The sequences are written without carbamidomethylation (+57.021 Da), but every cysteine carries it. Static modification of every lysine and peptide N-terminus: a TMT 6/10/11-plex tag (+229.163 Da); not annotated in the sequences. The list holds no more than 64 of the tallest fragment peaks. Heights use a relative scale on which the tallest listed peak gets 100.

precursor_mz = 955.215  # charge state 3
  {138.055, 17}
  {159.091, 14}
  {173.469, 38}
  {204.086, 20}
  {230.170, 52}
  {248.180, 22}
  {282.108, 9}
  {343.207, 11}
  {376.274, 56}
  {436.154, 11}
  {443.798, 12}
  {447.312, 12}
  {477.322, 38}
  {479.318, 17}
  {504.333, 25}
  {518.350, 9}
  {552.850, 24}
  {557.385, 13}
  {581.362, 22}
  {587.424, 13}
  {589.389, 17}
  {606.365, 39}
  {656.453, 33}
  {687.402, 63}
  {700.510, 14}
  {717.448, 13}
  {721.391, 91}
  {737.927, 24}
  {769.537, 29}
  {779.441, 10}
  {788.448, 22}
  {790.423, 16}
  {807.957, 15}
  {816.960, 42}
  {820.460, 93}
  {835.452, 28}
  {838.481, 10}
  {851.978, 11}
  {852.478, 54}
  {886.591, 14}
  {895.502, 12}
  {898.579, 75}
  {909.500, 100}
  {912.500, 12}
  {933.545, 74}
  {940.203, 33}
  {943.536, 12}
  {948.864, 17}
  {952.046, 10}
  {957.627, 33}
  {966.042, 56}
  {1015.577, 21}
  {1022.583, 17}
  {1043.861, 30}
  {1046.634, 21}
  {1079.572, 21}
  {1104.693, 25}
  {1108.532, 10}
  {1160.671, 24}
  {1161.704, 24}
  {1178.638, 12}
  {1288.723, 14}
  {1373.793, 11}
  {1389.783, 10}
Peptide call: KIWAFGPDTTGANLLVDQ[Deamidated]TK
Confidence in the match: probable
Share of listed intensity explained: 64%
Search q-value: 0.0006
Protein match: Elongation factor 2 (CTHT_0033570, G0S5T7)
Protein positions: 634-653
Peaks accounted for: y1 (376.27) | y2 (477.32) | y3 (606.37) | y4 (721.39) | y5 (820.46) | y6 (933.55) | y7 (1046.63) | y8 (1160.67) | y10 (1288.72) | y11 (1389.78) | b1 (587.42) | b2 (700.51) | b3 (886.59) | b3(2+) (443.80) | b4 (957.63) | b4(2+) (479.32) | b5 (1104.69) | b5(2+) (552.85) | b6(2+) (581.36) | b8 (1373.79) | b8(2+) (687.40) | b9(2+) (737.93) | b10(2+) (788.45) | b11(2+) (816.96) | b12(2+) (852.48) | b13(2+) (909.50) | b14(2+) (966.04) | b15(2+) (1022.58) | b10-18(2+) (779.44) | b11-18(2+) (807.96) | imm. W (159.09) | cleaved tag (230.17)

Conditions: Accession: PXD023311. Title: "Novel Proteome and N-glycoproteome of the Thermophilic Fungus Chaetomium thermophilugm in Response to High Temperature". The biological material was derived from Thermochaetoides thermophila. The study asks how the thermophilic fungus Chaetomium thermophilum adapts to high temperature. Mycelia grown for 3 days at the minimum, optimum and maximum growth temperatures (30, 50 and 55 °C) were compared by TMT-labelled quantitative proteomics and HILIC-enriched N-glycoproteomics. Sample details: strain: CGMCC 3.17990; material: mycelium; medium: CCM medium; time: 3 days growth; temperature: 30, 50 and 55 °C mixed in one TMT set; fraction: 12. Protease used: trypsin. The spectra come from Q Exactive Plus, and fragmentation was by HCD.